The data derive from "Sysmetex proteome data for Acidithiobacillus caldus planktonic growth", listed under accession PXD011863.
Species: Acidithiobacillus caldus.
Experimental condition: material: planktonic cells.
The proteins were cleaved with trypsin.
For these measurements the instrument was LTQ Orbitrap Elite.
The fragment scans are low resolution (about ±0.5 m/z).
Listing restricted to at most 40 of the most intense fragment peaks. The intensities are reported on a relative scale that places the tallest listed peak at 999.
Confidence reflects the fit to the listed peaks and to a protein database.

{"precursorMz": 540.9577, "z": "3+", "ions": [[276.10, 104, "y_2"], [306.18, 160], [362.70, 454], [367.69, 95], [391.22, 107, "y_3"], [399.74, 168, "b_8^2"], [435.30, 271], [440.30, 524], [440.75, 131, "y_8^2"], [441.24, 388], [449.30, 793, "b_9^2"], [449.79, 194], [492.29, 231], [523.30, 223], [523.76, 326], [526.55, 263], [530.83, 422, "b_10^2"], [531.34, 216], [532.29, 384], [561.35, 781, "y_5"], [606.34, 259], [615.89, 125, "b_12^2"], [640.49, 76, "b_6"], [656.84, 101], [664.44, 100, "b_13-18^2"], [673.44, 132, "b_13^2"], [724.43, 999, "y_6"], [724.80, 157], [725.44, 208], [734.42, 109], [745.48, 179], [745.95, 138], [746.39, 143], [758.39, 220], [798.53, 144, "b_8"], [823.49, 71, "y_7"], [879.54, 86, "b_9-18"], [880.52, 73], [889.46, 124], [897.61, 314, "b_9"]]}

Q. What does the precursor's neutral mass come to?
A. 1619.851 Da; that is (m/z − 1.00728) times 3.

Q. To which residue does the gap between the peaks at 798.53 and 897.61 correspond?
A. Gap 99.08: valine (V), residue mass 99.07.

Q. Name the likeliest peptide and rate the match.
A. {"ALRGLETGVYGLDEK": "99%"}